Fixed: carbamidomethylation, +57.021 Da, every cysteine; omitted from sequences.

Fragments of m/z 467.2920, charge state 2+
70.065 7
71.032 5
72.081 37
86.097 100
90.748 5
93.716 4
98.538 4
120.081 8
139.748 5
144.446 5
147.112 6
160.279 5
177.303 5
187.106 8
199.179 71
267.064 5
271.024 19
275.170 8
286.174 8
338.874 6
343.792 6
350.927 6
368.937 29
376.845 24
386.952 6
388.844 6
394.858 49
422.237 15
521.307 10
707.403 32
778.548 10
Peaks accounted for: y1 147.112; y2 275.170; y3 422.237; y4 521.307; y6 707.403; a2 199.179; int SV 187.106; int SVV 286.174; Imm-V 72.081; Imm-L/I 86.097; Imm-F 120.081
Best match: LLSVVFQK
Match confidence: 0.98
Modifications: none
Elemental formula: C45H76N10O11
Explained intensity: 59%
Cleavages seen: 5 of 7
Measured neutral mass: 932.569 Da

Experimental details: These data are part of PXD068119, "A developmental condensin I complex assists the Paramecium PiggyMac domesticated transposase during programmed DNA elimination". The sample under study is from Paramecium tetraurelia. The study asks how the Paramecium PiggyMac (Pgm) domesticated transposase and its PgmL partners are targeted during programmed DNA elimination. Proximity labelling proteomes of Pgm and PgmL4a revealed condensin I subunits, and immunoprecipitations of a developmental condensin tested its physical links to the cleavage machinery. Enzymatic digestion was performed using trypsin. Acquisition instrument: timsTOF Pro 2.